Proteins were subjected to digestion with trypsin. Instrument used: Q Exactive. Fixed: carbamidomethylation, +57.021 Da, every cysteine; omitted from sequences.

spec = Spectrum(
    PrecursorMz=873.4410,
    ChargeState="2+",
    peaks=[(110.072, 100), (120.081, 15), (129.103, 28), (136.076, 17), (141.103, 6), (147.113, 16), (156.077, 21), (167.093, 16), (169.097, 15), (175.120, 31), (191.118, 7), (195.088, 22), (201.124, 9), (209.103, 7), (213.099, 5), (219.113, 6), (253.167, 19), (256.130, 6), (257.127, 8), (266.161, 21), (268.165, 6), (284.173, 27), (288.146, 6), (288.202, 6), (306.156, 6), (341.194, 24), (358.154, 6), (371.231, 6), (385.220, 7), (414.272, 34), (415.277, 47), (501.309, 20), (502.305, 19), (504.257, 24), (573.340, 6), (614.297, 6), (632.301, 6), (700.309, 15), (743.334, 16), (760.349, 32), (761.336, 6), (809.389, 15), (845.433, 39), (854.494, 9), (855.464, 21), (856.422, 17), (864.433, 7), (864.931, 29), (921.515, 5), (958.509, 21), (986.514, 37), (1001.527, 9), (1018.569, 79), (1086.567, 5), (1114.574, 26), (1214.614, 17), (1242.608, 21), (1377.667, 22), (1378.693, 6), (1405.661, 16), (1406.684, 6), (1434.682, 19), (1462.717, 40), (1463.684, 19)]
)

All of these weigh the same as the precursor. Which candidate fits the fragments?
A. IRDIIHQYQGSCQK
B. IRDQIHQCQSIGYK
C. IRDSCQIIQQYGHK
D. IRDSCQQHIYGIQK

C
Matches among the b and y ions: 2 for A, 2 for B, 9 for C and 3 for D.

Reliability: 99%
Ions assigned: 147.113 -> y1, 284.173 -> y2, 341.194 -> y3, 504.257 -> y4, 385.220 -> b3, 760.349 -> b6, 986.514 -> b8, 1114.574 -> b9, 1462.717 -> b12, 129.103 -> y1-H2O, 266.161 -> y2-H2O, 253.167 -> b2-NH3, 864.433 -> precursor-H2O²⁺, 864.931 -> precursor-NH3²⁺, 358.154 -> int(YGH), 110.072 -> imm. H, 136.076 -> imm. Y